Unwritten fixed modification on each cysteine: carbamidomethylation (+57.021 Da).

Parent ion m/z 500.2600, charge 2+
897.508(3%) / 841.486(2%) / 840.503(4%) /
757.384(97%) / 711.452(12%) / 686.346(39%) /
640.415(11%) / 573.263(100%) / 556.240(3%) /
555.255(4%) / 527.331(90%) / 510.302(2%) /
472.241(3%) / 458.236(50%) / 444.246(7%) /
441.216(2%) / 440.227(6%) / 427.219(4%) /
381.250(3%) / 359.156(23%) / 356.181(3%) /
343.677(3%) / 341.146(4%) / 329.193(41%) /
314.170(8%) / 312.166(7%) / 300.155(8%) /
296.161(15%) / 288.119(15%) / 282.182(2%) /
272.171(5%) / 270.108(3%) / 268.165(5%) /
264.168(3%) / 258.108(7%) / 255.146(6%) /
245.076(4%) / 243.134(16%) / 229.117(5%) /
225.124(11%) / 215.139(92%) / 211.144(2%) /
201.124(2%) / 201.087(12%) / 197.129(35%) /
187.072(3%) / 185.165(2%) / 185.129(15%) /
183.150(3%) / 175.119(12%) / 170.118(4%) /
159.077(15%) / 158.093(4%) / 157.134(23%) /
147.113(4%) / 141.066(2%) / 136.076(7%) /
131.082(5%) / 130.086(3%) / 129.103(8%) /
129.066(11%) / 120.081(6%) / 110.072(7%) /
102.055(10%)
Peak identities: y1 +R (175.119), y2 +P (272.171), y3 +G (329.193), y4 +E (458.236), y5 +D (573.263), y6 +L (686.346), y6²⁺ (343.677), y7 +A (757.384), b2 +EI (243.134), b3 +A (314.170), y1-NH3 (158.093), y2-NH3 (255.146), y3-NH3 (312.166), y4-H2O (440.227), y5-H2O (555.255), y5-NH3 (556.240), b2-H2O (225.124), b3-H2O (296.161), a1 (102.055), a2 (215.139), internal IA-CO (157.134), internal EG-CO (159.077), internal IA (185.129), internal EG (187.072), internal LD-CO (201.124), internal LD (229.117), internal DE (245.076), internal ALD (300.155)
ID: EIALDEGPR (high, 99%)
Intensity explained: 65%; Bonds covered: 7 of 8; Species: Burkholderia thailandensis; Measured neutral mass: 998.505 Da; Residues whose order the peaks leave open: E1-I2

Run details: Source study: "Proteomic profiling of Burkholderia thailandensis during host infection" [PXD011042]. Organisms in this study: Homo sapiens and Burkholderia thailandensis. Sample details: extract: total lysate (input); fraction: gel band 9. Digestion protease: trypsin. Run on Q Exactive.